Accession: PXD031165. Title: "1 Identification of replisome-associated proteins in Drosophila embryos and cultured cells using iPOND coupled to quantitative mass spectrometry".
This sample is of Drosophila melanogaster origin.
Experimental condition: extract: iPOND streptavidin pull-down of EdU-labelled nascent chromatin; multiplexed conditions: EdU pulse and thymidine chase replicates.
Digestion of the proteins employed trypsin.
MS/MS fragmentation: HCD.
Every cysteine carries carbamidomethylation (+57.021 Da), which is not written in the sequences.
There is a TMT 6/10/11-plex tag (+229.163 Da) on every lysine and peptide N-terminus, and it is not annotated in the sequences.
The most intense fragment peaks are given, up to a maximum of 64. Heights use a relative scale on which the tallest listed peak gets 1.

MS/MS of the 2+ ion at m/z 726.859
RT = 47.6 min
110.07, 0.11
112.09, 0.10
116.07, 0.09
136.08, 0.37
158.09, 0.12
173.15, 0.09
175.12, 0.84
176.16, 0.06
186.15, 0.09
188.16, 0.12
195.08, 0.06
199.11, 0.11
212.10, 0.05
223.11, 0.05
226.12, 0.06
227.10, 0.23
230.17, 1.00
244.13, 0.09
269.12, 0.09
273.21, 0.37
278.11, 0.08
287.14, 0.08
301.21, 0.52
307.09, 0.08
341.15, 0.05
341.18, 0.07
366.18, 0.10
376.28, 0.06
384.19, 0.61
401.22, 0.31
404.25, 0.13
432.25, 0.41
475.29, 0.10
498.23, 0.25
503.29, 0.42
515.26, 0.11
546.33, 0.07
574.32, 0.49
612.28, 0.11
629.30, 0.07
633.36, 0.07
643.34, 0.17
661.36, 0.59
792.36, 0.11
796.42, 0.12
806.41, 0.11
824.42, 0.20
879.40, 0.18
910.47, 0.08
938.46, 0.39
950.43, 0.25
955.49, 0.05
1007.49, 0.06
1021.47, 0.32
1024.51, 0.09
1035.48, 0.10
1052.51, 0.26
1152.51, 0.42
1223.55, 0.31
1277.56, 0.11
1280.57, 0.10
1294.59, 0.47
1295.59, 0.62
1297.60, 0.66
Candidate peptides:
#1 AMAASYNNPER 99%
PTMs: only the fixed ones | Elemental formula: C58[13C]4H98N17[15N]O20S | Theoretical neutral mass: 1451.7030 Da | Explained intensity: 74% | Bonds covered: 9 of 10 | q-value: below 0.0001 | Species: Drosophila melanogaster | Measured neutral mass: 1451.703 Da
Marked peaks:
110.07, 0.11 unassigned
112.09, 0.10 immonium R-NH3
116.07, 0.09 unassigned
136.08, 0.37 immonium Y
158.09, 0.12 y1-NH3
173.15, 0.09 unassigned
175.12, 0.84 y1
176.16, 0.06 unassigned
186.15, 0.09 unassigned
188.16, 0.12 unassigned
195.08, 0.06 unassigned
199.11, 0.11 int(PE-CO)
212.10, 0.05 int(NP)
223.11, 0.05 unassigned
226.12, 0.06 unassigned
227.10, 0.23 int(PE)
230.17, 1.00 whole tag
244.13, 0.09 unassigned
269.12, 0.09 unassigned
273.21, 0.37 a1
278.11, 0.08 int(YN)
287.14, 0.08 y2-NH3
301.21, 0.52 b1
307.09, 0.08 unassigned
341.15, 0.05 int(NPE)
341.18, 0.07 unassigned
366.18, 0.10 unassigned
376.28, 0.06 unassigned
384.19, 0.61 y3-NH3
401.22, 0.31 y3
404.25, 0.13 a2
432.25, 0.41 b2
475.29, 0.10 a3
498.23, 0.25 y4-NH3
503.29, 0.42 b3
515.26, 0.11 y4
546.33, 0.07 a4
574.32, 0.49 b4
612.28, 0.11 y5-NH3
629.30, 0.07 y5
633.36, 0.07 a5
643.34, 0.17 b5-H2O
661.36, 0.59 b5
792.36, 0.11 y6
796.42, 0.12 a6
806.41, 0.11 b6-H2O
824.42, 0.20 b6
879.40, 0.18 y7
910.47, 0.08 a7
938.46, 0.39 b7
950.43, 0.25 y8
955.49, 0.05 unassigned
1007.49, 0.06 unassigned
1021.47, 0.32 y9
1024.51, 0.09 a8
1035.48, 0.10 b8-NH3
1052.51, 0.26 b8
1152.51, 0.42 y10
1223.55, 0.31 unassigned
1277.56, 0.11 unassigned
1280.57, 0.10 unassigned
1294.59, 0.47 unassigned
1295.59, 0.62 unassigned
1297.60, 0.66 unassigned